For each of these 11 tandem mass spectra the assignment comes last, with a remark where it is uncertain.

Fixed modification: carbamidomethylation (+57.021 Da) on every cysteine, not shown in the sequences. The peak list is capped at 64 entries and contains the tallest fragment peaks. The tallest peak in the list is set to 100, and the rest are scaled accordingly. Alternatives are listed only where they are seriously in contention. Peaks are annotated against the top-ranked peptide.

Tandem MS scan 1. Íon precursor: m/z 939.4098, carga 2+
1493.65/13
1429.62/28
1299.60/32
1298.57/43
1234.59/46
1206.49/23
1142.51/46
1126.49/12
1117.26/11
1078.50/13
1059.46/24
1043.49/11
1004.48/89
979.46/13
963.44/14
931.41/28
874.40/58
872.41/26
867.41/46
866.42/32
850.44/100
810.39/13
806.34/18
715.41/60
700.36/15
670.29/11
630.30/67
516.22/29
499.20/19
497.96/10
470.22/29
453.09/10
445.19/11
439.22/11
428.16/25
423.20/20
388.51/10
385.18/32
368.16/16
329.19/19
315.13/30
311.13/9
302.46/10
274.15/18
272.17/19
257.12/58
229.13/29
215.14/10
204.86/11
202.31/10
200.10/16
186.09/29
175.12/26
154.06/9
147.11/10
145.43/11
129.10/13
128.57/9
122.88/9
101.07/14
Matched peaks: 101.07 (a2), 175.12 (y1), 186.09 (b3), 229.13 (a4), 257.12 (b4), 272.17 (y2), 329.19 (y3), 368.16 (b5-NH3), 385.18 (b5), 499.20 (b6-NH3), 516.22 (b6), 630.30 (y6), 810.39 (y8-CH4SO), 867.41 (y9-CH4SO), 874.40 (y8), 931.41 (y9), 1059.46 (y10), 1142.51 (y11-CH4SO), 1206.49 (y11), 1493.65 (y14)
Putative IDs:
1. AGGAQMGVM(ox)QGPM(ox)GPM(ox)GPR, probability 0.30
2. AGGAQMGVM(ox)QGP(ox)MGPM(ox)GPR, probability 0.15
3. AGGAQMGVM(ox)QGPM(ox)GP(ox)MGPR, probability 0.15
4. AGGAQMGVM(ox)QGP(ox)MGP(ox)MGPR, probability 0.10
5. something else, probability 0.30
These differ only in where the modification sits.

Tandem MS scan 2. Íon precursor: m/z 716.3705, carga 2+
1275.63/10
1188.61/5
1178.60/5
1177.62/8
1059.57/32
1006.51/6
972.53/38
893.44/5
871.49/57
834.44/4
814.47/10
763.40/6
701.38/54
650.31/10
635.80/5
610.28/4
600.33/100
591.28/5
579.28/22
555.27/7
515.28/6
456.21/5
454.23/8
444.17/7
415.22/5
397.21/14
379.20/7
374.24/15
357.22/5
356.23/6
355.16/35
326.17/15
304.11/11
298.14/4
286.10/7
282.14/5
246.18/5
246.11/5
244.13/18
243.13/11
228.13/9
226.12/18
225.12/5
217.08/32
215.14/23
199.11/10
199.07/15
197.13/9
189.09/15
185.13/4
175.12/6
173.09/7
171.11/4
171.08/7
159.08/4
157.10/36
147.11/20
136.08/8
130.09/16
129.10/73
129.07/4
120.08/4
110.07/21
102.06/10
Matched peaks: 102.06 (immonium E), 129.10 (a2), 130.09 (y1-NH3), 147.11 (y1), 157.10 (b2), 159.08 (TG internal), 171.08 (ST-H2O internal), 171.11 (GL internal), 189.09 (ST internal), 197.13 (LT-H2O internal), 199.07 (SE-H2O internal), 199.11 (TP internal), 215.14 (LT internal), 217.08 (SE internal), 226.12 (b3-H2O), 228.13 (QV internal), 244.13 (b3), 246.11 (STG internal), 246.18 (y2), 286.10 (SES-H2O internal), 304.11 (SES internal), 355.16 (b4-H2O), 356.23 (y3-H2O), 357.22 (y3-NH3), 374.24 (y3), 454.23 (PEQV internal), 456.21 (TPEQ internal), 600.33 (y5), 701.38 (y6), 814.47 (y7), 871.49 (y8), 972.53 (y9), 1059.57 (y10), 1188.61 (y11), 1275.63 (y12)
Putative IDs:
1. GVSESTGLTPEQVK, probability 0.99
Precursor mass error: +0.8 ppm
Explained intensity: 77%
Protein's organism: Danio rerio

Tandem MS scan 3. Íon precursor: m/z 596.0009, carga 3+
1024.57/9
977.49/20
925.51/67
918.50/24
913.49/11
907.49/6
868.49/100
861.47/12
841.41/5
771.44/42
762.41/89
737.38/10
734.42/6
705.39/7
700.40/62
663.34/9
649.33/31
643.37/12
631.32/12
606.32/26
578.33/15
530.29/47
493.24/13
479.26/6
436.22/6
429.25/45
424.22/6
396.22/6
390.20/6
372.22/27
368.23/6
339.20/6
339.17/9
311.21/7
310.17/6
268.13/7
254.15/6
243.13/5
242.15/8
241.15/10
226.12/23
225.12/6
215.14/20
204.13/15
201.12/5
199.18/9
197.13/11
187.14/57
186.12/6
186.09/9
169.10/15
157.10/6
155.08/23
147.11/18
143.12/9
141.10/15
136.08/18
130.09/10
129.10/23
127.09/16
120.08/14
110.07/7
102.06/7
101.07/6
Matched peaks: 127.09 (GP-CO internal), 129.10 (a2), 130.09 (y1-NH3), 141.10 (PA-CO internal), 147.11 (y1), 155.08 (GP internal), 157.10 (b2), 169.10 (PA internal), 186.12 (y2-H2O), 187.14 (LT-CO internal), 197.13 (LT-H2O internal), 204.13 (y2), 215.14 (LT internal), 226.12 (GPA internal), 242.15 (AGI internal), 254.15 (b3), 268.13 (GPP(ox) internal), 339.17 (P(ox)GPA internal), 339.20 (PAGI internal), 372.22 (y4), 396.22 (a5), 424.22 (b5), 429.25 (y5), 436.22 (PP(ox)GPA internal), 493.24 (PP(ox)GPAG internal), 530.29 (y6), 631.32 (b8-H2O), 643.37 (y7), 649.33 (b8), 700.40 (y8), 734.42 (a9), 762.41 (b9), 771.44 (y9), 861.47 (b10), 868.49 (y10), 907.49 (y11-H2O), 918.50 (b11), 925.51 (y11), 1024.57 (y12)
Putative IDs:
1. VGPP(ox)GPAGIVGPAGLTGPAGK, probability 0.70
2. something else, probability 0.30

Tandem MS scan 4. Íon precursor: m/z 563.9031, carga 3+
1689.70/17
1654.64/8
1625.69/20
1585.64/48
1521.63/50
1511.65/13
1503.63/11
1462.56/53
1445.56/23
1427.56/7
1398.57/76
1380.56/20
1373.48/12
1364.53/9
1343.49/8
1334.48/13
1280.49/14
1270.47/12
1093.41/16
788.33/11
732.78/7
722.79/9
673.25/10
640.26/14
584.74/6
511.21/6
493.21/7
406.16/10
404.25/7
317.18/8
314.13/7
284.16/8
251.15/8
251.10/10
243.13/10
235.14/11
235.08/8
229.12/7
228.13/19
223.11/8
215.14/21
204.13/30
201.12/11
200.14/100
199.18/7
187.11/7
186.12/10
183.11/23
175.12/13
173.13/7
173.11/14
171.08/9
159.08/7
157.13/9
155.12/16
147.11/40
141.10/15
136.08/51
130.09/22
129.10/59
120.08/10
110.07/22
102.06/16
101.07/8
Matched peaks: 101.07 (immonium Q), 102.06 (immonium E), 129.10 (y1-H2O), 130.09 (y1-NH3), 147.11 (y1), 186.12 (y2-H2O), 187.11 (y2-NH3), 200.14 (a2), 204.13 (y2), 228.13 (b2), 404.25 (y4), 722.79 (y13-H2O++), 788.33 (y14++), 1093.41 (b10-CH4SO), 1373.48 (b12), 1398.57 (y13-CH4SO), 1462.56 (y13), 1511.65 (y14-CH4SO), 1689.70 (prec)
Putative IDs:
1. NLTEEM(ox)AAQDESIGK, carrying a calcium ion in place of two protons (+37.947 Da) at an undetermined site, probability 0.40
2. something else, probability 0.60

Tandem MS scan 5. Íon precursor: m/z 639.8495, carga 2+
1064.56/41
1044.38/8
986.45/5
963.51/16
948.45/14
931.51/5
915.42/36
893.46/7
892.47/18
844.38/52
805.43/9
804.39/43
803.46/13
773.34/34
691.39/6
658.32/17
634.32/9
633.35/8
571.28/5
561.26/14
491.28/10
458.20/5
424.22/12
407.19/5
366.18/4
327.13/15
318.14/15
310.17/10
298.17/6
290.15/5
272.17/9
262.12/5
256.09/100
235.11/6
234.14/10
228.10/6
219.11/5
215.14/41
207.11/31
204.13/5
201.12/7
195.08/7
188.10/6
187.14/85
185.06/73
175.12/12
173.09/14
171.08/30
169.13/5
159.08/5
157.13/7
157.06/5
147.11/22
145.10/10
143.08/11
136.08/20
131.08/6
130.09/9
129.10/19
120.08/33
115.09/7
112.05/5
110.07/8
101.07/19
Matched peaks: 129.10 (y1-H2O), 130.09 (y1-NH3), 147.11 (y1), 187.14 (a2), 215.14 (b2), 234.14 (y2), 298.17 (b3-H2O), 491.28 (y5), 691.39 (y7), 805.43 (y8), 892.47 (y9), 963.51 (y10), 1064.56 (y11)
Putative IDs:
1. TLTASNSLGTVSK, probability 0.99
Precursor mass error: +1.4 ppm
Explained intensity: 27%
Protein's organism: Danio rerio

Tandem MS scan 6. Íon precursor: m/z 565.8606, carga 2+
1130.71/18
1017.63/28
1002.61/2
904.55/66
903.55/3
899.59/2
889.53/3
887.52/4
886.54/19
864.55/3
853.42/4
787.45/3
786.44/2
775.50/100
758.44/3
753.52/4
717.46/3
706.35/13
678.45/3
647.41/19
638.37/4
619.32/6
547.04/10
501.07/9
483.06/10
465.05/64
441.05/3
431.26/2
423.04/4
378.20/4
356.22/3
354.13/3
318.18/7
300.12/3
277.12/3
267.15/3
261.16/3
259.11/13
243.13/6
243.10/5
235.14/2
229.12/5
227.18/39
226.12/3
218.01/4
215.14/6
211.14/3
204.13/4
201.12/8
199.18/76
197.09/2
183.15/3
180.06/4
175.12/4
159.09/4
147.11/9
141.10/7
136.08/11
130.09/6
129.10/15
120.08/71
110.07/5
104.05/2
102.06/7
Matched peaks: 129.10 (y1-H2O), 130.09 (y1-NH3), 147.11 (y1), 199.18 (a2), 204.13 (y2), 227.18 (b2), 378.20 (b3), 753.52 (y7), 886.54 (y8-H2O), 887.52 (y8-NH3), 904.55 (y8), 1017.63 (y9), 1130.71 (prec)
Putative IDs:
1. LLEPLLLLGK with a sodium ion in place of a proton (+21.982 Da); the site is not settled, probability 0.90
Protein's organism: Danio rerio

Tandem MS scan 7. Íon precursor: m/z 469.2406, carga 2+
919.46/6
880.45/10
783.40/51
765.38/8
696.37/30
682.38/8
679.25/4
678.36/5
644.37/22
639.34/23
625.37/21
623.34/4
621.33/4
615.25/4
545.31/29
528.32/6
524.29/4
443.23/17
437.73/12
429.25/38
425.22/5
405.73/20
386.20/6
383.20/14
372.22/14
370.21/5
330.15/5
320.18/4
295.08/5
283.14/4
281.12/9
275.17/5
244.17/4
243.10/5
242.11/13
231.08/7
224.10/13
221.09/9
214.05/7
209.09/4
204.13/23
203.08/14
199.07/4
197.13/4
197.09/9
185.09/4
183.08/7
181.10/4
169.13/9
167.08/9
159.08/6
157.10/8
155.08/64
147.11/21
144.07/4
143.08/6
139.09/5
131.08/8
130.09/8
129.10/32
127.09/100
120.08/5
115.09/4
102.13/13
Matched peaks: 127.09 (a2), 129.10 (y1-H2O), 130.09 (y1-NH3), 147.11 (y1), 155.08 (b2), 157.10 (PS-CO internal), 167.08 (PS-H2O internal), 185.09 (PS internal), 204.13 (y2), 224.10 (b3-H2O), 242.11 (b3), 275.17 (y3), 281.12 (b4-H2O), 283.14 (GPAG internal), 320.18 (y7++), 372.22 (y4), 383.20 (y9-H2O++), 429.25 (y5), 639.34 (y7), 696.37 (y8), 765.38 (y9-H2O), 783.40 (y9), 880.45 (y10)
Putative IDs:
1. GPSGPP(ox)GPAGK, probability 0.70
2. something else, probability 0.30

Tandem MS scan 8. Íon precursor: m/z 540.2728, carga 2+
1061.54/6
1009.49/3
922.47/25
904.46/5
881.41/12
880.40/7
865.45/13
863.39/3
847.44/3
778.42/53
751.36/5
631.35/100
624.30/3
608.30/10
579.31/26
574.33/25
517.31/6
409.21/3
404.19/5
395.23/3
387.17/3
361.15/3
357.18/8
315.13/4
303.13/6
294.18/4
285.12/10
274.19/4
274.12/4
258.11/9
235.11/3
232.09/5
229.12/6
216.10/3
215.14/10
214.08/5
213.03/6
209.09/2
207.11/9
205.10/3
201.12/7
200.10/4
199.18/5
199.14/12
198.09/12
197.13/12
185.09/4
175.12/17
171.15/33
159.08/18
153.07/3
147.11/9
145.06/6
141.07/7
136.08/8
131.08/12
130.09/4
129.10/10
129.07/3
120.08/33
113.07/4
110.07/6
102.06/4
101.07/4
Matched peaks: 102.06 (immonium E), 120.08 (immonium F), 129.10 (y1-H2O), 130.09 (y1-NH3), 147.11 (y1), 171.15 (a2), 199.14 (b2), 395.23 (y3), 579.31 (y5), 751.36 (y7), 880.40 (y8), 881.41 (y8 isotope)
Putative IDs:
1. VVEGDPSFTK at M+1, probability 0.65
2. something else, probability 0.35

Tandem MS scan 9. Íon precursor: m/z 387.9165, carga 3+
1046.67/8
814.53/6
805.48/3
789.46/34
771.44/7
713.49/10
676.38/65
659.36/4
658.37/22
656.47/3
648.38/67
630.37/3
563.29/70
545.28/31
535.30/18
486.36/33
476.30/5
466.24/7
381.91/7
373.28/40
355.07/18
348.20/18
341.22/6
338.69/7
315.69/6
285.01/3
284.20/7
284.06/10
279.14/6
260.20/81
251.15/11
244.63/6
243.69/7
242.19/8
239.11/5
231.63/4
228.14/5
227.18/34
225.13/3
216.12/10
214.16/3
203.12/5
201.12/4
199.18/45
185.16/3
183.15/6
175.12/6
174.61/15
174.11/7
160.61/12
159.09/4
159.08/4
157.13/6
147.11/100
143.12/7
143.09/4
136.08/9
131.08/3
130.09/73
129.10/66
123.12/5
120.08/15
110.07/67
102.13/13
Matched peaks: 110.07 (immonium H), 129.10 (y1-H2O), 130.09 (y1-NH3), 131.08 (TG-CO internal), 147.11 (y1), 159.08 (TG internal), 174.61 (b3++), 183.15 (a2), 199.18 (II-CO internal), 216.12 (b4-H2O++), 225.13 (b4++), 227.18 (II internal), 228.14 (GGI internal), 239.11 (HT internal), 242.19 (y2-H2O), 243.69 (y4++), 244.63 (b5-H2O++), 251.15 (LH internal), 260.20 (y2), 284.20 (GII internal), 338.69 (b7++), 341.22 (GGII internal), 348.20 (b3), 373.28 (y3), 381.91 (prec-H2O+++), 476.30 (y9++), 486.36 (y4), 535.30 (a6), 545.28 (b6-H2O), 563.29 (b6), 648.38 (a7), 656.47 (y6), 658.37 (b7-H2O), 676.38 (b7), 713.49 (y7), 771.44 (b8-H2O), 789.46 (b8), 1046.67 (y10-H2O)
Putative IDs:
1. PLHTGGIIILK, probability 0.99
Precursor mass error: -0.4 ppm
Explained intensity: 85%
Protein's organism: Danio rerio

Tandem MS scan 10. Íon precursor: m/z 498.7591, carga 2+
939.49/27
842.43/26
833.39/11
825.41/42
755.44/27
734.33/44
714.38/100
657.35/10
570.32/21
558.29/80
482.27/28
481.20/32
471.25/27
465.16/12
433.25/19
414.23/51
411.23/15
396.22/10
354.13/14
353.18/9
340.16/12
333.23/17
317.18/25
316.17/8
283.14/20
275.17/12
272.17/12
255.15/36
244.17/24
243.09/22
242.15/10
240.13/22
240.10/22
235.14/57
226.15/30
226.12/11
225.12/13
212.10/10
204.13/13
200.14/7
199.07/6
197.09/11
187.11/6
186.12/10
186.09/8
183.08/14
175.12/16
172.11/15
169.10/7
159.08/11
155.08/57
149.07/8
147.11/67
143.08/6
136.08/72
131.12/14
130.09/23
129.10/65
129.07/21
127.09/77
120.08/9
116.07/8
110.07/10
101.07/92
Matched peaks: 101.07 (immonium Q), 127.09 (a2), 129.10 (y1-H2O), 130.09 (y1-NH3), 147.11 (y1), 155.08 (b2), 186.09 (QG internal), 186.12 (y2-H2O), 187.11 (y2-NH3), 204.13 (y2), 226.12 (PQ internal), 255.15 (a3), 283.14 (b3), 317.18 (y3), 340.16 (b4), 396.22 (y4-H2O), 414.23 (y4), 471.25 (y5), 558.29 (y6), 657.35 (y7), 714.38 (y8), 825.41 (y9-NH3), 833.39 (b10-NH3), 842.43 (y9), 939.49 (y10)
Putative IDs:
1. GPQGVSGPP(ox)GK, probability 0.75
2. something else, probability 0.25

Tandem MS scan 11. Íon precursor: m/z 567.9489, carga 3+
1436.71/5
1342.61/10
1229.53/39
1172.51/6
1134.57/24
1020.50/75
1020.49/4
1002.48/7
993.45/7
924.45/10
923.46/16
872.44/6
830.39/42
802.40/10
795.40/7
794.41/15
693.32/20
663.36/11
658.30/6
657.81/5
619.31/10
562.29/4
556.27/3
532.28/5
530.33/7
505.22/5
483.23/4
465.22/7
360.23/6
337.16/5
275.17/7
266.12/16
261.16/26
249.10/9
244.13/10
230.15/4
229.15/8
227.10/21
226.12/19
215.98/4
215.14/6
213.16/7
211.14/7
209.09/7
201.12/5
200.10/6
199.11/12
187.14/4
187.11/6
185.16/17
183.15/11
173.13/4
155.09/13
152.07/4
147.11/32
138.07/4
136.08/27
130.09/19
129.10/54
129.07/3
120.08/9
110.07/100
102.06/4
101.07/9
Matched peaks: no assignments
Putative IDs: unassigned

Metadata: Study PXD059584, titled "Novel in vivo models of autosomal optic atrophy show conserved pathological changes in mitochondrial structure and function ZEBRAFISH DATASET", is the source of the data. Sample origin: Danio rerio. 25 larval heads lysed in LYSE buffer with beads and sonication; iST kit (PreOmics) digestion; C18 nano-LC (Ultimate 3000 RSLCnano) on Q Exactive, HCD; MaxQuant label-free quantification. The proteins underwent trypsin digestion. Note that the instrument was Q Exactive. Charge deconvolution was applied to those fragments whose charge was readable.